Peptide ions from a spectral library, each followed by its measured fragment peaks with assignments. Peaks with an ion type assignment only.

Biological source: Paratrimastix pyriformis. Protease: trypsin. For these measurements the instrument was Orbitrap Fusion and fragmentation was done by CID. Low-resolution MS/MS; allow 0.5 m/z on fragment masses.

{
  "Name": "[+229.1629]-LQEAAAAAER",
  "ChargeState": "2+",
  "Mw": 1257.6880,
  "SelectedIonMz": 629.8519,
  "msms": [[315.4,24,"a1"],[343.3,46,"b1"],[446.3,18,"y4"],[471.4,36,"b2"],[572.4,31,"a3"],[588.5,20,"y6"],[600.3,65,"b3"],[620.9,100,"parent-H2O²⁺"],[659.3,83,"y7"],[671.4,37,"b4"],[742.3,56,"b5"],[788.3,41,"y8"],[813.4,72,"b6"],[884.5,70,"b7"],[916.5,89,"y9"],[955.6,51,"b8"],[1084.6,89,"b9"]]
}
Confidence in the match: 0.99

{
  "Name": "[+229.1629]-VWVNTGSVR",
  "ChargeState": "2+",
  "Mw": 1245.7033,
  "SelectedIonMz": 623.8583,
  "msms": [[301.3,18,"a1"],[329.3,35,"b1"],[401.2,4,"y4-NH3"],[418.2,4,"y4"],[487.3,5,"a2"],[515.3,21,"b2"],[519.2,5,"y5"],[614.9,69,"parent-H2O²⁺"],[616.4,8,"y6-NH3"],[633.2,12,"y6"],[728.4,13,"b4"],[732.4,22,"y7"],[829.5,8,"b5"],[886.5,9,"b6"],[918.6,100,"y8"],[955.6,12,"b7-H2O"],[973.6,20,"b7"],[1054.7,9,"b8-H2O"],[1072.8,16,"b8"]]
}
Confidence in the match: 0.99

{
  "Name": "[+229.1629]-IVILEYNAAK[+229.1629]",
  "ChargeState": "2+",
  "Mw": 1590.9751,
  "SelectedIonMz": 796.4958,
  "msms": [[315.4,26,"a1"],[343.3,59,"b1"],[376.3,42,"y1"],[414.4,11,"a2"],[442.3,87,"b2"],[447.3,42,"y2"],[518.4,36,"y3"],[527.4,11,"a3"],[555.4,95,"b3"],[615.4,8,"y4-NH3"],[632.3,44,"y4"],[668.5,81,"b4"],[669.6,8,"b4 isotope"],[769.5,12,"a5"],[777.4,7,"y5-H2O"],[778.6,14,"y5-NH3"],[787.8,71,"parent-H2O²⁺"],[924.5,85,"y6"],[960.5,33,"b6"],[1037.7,100,"y7"],[1074.8,26,"b7"],[1145.8,27,"b8"],[1150.7,72,"y8"],[1151.6,15,"y8 isotope"],[1216.8,26,"b9"],[1249.9,91,"y9"],[1250.9,11,"y9 isotope"]]
}
Confidence in the match: 0.99